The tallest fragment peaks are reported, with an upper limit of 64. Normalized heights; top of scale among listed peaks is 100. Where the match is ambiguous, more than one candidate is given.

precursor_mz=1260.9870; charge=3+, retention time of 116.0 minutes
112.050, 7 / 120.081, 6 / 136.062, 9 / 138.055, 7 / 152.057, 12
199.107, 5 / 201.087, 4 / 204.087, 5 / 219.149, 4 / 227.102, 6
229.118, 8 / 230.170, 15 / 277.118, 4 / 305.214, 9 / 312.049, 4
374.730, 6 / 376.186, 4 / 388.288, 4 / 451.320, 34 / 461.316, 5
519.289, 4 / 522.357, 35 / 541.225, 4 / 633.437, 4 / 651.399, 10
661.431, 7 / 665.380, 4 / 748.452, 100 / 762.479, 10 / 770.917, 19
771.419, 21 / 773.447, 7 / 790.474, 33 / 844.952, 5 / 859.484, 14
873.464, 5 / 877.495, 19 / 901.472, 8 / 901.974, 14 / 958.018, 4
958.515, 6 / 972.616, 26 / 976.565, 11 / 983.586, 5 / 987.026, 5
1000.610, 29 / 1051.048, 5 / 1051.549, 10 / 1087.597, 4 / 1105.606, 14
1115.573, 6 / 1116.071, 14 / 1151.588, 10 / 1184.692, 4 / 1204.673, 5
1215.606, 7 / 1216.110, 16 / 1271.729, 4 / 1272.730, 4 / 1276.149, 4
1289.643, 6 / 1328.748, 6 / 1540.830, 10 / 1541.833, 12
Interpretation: [TMTpro]-RSLEPLPSSGPDFGGLGEEAEFVEVEPEAK[TMTpro], 0.99
PTMs: a TMTpro tag on the N-terminus and a TMTpro tag on K30; Chemical formula: C156[13C]14H264N36[15N]4O56; Mass error: +0.0 ppm; Bond coverage: 21 of 29; Organism: Homo sapiens; Peptide ends: one end was not made by the enzyme
Peaks accounted for: 120.081 imm(F), 199.107 int(EP-CO), 201.087 int(EA), 227.102 int(EP), 229.118 int(VE), 277.118 int(EF), 305.214 intact tag, 374.730 y4++, 376.186 int(EFV), 451.320 y1+, 461.316 b1+, 522.357 y2+, 541.225 int(PSSGPD), 633.437 a3+, 651.399 y3+, 661.431 b3+, 748.452 y4+, 762.479 a4+, 770.917 b12++, 771.419 b12++ M+1, 773.447 b4-NH3+, 790.474 b4+, 859.484 y5-H2O+, 877.495 y5+, 901.472 b15++, 901.974 b15++ M+1, 958.018 b16++, 958.515 b16++ M+1, 972.616 a6+, 976.565 y6+, 983.586 b6-NH3+, 1000.610 b6+, 1051.048 b18++, 1051.549 b18++ M+1, 1087.597 y7-H2O+, 1105.606 y7+, 1115.573 b19++, 1116.071 b19++ M+1, 1184.692 b8+, 1204.673 y8+, 1215.606 b21++, 1216.110 b21++ M+1, 1271.729 b9+, 1272.730 b9+ M+1, 1328.748 b10+, 1540.830 b12+, 1541.833 b12+ M+1

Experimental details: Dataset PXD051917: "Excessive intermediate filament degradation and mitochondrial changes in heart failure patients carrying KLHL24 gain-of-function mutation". Sample organism: Homo sapiens. The digesting enzyme was trypsin. Instrument: Orbitrap Exploris 480; fragmentation: HCD.